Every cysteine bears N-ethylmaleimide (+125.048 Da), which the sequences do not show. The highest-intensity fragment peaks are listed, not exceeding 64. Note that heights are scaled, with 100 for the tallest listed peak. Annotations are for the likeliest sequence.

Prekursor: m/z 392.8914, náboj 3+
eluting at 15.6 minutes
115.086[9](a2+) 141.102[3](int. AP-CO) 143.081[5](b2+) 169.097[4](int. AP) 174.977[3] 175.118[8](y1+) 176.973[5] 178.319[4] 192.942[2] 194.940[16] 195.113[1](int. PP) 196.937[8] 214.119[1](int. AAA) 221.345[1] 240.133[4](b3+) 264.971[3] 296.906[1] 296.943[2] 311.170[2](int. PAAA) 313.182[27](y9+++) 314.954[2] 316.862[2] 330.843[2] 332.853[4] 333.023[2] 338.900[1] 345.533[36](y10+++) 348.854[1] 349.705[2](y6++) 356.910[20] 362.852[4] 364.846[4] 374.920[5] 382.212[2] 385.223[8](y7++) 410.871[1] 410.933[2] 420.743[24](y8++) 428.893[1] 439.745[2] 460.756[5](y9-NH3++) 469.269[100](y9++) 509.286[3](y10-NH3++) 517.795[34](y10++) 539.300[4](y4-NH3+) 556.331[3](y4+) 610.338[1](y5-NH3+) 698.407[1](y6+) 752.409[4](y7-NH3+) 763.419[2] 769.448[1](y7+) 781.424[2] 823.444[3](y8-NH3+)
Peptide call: AAPPAAAAPQRR
ID confidence: secure, 99%
Mods: none
Molecular formula: C50H85N19O14
Monoisotopic mass: 1175.6523 Da
Error: +0.0 ppm
Share of listed intensity explained: 74%
Bonds covered: 7 of 11
Measured neutral mass: 1175.652 Da
Stretches of unproven order: P9-R11

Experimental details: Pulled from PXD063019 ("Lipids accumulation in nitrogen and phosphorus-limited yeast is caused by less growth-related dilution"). The study covers Yarrowia lipolytica and Rhodotorula toruloides. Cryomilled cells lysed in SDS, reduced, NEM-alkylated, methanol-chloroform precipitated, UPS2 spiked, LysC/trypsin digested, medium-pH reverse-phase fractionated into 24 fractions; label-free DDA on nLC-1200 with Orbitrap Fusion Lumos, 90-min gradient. Conditions of this sample: strain: IFO0880; material: cells; method: label-free data-dependent acquisition, Orbitrap Fusion Lumos. The enzyme used for digestion was trypsin. The method of fragmentation was HCD.